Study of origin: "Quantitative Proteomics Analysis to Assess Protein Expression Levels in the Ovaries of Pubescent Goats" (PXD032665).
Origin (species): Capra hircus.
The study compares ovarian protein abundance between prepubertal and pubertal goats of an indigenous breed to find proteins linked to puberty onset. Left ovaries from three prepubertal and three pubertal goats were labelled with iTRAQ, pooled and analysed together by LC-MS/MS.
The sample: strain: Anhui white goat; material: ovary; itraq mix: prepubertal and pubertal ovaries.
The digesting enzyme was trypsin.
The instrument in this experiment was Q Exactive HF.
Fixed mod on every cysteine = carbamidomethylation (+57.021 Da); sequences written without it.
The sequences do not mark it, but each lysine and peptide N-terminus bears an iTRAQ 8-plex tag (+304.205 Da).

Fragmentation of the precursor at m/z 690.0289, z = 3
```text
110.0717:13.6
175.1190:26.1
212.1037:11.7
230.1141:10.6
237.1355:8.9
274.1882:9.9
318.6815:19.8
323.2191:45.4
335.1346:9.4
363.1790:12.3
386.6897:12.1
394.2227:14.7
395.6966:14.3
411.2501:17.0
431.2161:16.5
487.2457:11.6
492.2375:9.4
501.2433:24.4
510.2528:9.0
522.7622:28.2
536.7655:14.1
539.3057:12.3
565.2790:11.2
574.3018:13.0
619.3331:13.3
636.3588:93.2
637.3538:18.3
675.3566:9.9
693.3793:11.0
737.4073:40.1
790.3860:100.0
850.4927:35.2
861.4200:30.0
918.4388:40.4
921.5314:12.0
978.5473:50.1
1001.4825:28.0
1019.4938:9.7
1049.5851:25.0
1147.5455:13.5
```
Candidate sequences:
- Q[Ammonia-loss]ASTDAGTAGALTPQHVR: 70%
Annotation:
```text
110.0717:13.6 (imm H)
175.1190:26.1 (y1)
212.1037:11.7 (int(AGT-H2O))
230.1141:10.6 (int(AGT))
237.1355:8.9 (int(HV))
274.1882:9.9 (y2)
318.6815:19.8 (y5^2)
323.2191:45.4 (unknown)
335.1346:9.4 (unknown)
363.1790:12.3 (int(PQH))
386.6897:12.1 (unknown)
394.2227:14.7 (y3-NH3)
395.6966:14.3 (unknown)
411.2501:17.0 (y3)
431.2161:16.5 (unknown)
487.2457:11.6 (unknown)
492.2375:9.4 (unknown)
501.2433:24.4 (unknown)
510.2528:9.0 (unknown)
522.7622:28.2 (unknown)
536.7655:14.1 (unknown)
539.3057:12.3 (y4)
565.2790:11.2 (unknown)
574.3018:13.0 (unknown)
619.3331:13.3 (y5-NH3)
636.3588:93.2 (y5)
637.3538:18.3 (unknown)
675.3566:9.9 (b4)
693.3793:11.0 (unknown)
737.4073:40.1 (y6)
790.3860:100.0 (b5)
850.4927:35.2 (y7)
861.4200:30.0 (b6)
918.4388:40.4 (b7)
921.5314:12.0 (y8)
978.5473:50.1 (y9)
1001.4825:28.0 (b8-H2O)
1019.4938:9.7 (b8)
1049.5851:25.0 (y10)
1147.5455:13.5 (b10)
```